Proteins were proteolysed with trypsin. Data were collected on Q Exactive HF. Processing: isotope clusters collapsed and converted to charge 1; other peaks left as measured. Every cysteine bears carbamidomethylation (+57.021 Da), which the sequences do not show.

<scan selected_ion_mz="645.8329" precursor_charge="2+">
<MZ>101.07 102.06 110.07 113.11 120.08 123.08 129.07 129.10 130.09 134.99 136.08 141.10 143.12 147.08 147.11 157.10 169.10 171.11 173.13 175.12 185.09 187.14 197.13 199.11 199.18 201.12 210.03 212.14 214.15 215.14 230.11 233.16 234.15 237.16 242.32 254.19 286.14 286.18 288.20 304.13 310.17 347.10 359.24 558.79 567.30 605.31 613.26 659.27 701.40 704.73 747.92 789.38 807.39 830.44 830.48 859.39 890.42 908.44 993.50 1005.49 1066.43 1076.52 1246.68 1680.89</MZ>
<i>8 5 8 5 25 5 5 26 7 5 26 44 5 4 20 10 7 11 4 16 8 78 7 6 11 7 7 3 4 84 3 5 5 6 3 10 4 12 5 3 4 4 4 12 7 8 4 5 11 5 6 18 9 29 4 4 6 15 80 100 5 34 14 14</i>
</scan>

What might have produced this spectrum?
1. TLAPTW[+15.9949]EELSK, 0.90

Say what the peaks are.
y(1) (147.11); y(2) (234.15); y(5) (605.31); y(6) (807.39); y(7) (908.44); y(8) (1005.49); y(9) (1076.52); b(2) (215.14); b(3) (286.18); y(1)-H2O (129.10); y(1)-NH3 (130.09); y(6)-H2O (789.38); y(7)-H2O (890.42); b(2)-H2O (197.13); a(2) (187.14); int AP-CO (141.10); int AP (169.10); int PT-CO (171.11); int LS-CO (173.13); int PT (199.11); int LS (201.12); int TW[+15.9949] (304.13); int PTW[+15.9949]EE (659.27); immonium E (102.06)

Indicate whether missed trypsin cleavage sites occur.
The peptide contains none.

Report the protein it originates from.
Thioredoxin domain-containing protein 5 (TXNDC5, Q8NBS9), residues 355 to 365.

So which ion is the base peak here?
The peak at m/z 1005.49 is the ion y(8), which here means the last 8 residues (PTWEELSK), charge 1+.